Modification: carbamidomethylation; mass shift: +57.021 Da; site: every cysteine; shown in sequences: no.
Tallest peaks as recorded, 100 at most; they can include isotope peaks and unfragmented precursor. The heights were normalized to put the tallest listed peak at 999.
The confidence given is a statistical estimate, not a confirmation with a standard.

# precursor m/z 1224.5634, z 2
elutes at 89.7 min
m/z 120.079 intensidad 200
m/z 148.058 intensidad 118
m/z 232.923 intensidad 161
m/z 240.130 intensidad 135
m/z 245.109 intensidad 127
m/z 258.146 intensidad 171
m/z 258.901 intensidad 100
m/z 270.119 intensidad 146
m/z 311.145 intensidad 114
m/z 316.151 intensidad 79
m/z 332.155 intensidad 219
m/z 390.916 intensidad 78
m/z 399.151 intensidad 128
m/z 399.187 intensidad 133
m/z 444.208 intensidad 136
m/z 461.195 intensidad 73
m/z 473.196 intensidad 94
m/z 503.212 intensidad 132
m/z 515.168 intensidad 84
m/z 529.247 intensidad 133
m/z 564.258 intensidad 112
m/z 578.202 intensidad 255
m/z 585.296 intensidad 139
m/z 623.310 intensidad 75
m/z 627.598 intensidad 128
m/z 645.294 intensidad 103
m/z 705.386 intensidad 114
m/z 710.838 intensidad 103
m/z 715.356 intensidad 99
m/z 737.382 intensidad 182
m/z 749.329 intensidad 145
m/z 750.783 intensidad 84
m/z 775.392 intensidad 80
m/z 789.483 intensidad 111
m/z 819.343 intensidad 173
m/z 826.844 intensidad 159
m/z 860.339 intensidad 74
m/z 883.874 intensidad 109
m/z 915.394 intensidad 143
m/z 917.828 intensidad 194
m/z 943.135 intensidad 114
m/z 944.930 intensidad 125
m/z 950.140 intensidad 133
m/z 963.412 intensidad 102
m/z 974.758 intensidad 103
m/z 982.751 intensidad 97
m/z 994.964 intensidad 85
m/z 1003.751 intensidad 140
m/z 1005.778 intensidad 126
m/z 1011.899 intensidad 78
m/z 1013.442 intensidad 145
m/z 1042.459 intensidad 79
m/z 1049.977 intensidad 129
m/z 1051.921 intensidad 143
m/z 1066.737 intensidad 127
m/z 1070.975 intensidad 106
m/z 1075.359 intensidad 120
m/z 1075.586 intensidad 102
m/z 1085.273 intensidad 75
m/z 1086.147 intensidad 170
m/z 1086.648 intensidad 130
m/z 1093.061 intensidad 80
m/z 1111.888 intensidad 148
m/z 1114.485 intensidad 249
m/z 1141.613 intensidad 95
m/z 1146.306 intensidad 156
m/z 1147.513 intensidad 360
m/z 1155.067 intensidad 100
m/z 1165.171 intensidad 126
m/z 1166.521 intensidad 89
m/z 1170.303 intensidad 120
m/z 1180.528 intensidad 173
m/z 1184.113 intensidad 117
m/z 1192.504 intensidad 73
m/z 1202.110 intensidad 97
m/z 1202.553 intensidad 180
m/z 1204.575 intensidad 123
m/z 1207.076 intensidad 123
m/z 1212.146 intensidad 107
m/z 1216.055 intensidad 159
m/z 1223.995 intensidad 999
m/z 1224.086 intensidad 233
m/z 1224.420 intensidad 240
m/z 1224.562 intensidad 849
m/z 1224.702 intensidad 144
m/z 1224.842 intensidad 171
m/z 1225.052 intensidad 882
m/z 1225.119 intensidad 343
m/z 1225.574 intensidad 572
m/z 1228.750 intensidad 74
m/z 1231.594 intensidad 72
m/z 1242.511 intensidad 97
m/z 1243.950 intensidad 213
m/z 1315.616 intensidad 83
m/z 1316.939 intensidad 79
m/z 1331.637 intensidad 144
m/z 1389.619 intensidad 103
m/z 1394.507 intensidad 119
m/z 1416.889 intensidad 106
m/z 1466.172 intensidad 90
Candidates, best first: {"EKTPEQAMSDLASQLEQTEQNA": "probable"}
Modifications: none
Precursor error: +0.0 ppm
Matched intensity: 19%
Protein match: Extracellular solute-binding protein (rbsB-2, I3R826)
Neutral mass: 2447.112 Da
Annotation: 240.130 -> b2-H2O | 258.146 -> b2 | 332.155 -> y3 | 461.195 -> y4 | 585.296 -> b5 | 819.343 -> y7 | 915.394 -> y8-NH3 | 1042.459 -> y9-H2O | 1049.977 -> b19-H2O^2+ | 1114.485 -> b20-NH3^2+ | 1147.513 -> y10 | 1216.055 -> precursor-NH3^2+ | 1224.562 -> precursor^2+ | 1331.637 -> y12

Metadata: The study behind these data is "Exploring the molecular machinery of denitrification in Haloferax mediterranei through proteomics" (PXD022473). This one is from Haloferax mediterranei ATCC 33500. Experimental condition: strain: R-4 (ATCC 33500); material: membrane fraction (detergent micelles); genotype: wild type; treatment: anaerobic with 50 mM nitrate (denitrifying); time: 6 days anaerobic incubation; medium: 20% salt water with 0.5% yeast extract; extract: Triton X-100 solubilised membrane proteins; method: reversed-phase peptide LC, positive ESI QTOF, Auto MS/MS. The protease here was trypsin. The technique used to fragment the peptides was CID.